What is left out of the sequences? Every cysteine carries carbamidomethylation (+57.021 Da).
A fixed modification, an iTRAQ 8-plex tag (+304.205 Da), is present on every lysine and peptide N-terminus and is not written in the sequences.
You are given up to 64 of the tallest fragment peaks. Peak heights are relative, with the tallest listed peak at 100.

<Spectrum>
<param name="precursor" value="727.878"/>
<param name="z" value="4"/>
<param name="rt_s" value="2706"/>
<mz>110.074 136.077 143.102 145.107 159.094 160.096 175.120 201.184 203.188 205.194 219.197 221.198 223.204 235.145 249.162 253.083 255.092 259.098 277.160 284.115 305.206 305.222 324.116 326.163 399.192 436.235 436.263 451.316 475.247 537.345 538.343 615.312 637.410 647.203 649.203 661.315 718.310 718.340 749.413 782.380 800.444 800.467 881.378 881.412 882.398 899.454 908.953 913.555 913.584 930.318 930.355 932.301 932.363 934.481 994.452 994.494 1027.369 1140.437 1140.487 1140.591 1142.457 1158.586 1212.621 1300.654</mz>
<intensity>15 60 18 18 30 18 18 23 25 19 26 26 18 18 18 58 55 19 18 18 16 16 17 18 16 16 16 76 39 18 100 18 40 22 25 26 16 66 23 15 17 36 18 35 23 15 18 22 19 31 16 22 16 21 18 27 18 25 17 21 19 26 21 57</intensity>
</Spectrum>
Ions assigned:
136.077,imm Y
159.094,imm W
175.120,y1
475.247,y4
615.312,b10++
661.315,y5
718.340,y6
881.412,y7
899.454,b16-H2O++
934.481,b7
994.494,y8
1140.591,b9-H2O
1158.586,b9
1300.654,b11
Interpretation: MVAAGAEHSAAITEDGVLYGWGWGR
Confidence: very likely, 90%
Alternative assignments: -
Formula: C123[13C]7H194N35[15N]O38S | Explained intensity: 27% | Bond coverage: 10 of 24 | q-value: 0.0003

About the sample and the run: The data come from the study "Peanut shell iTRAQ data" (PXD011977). Source species: Arachis hypogaea. Sample conditions: run type: fraction series; material: shell; extract: high-pH reversed-phase peptide fraction; itraq channels: mixed treatment conditions. The digest was prepared with trypsin. The spectra were recorded on TripleTOF 5600.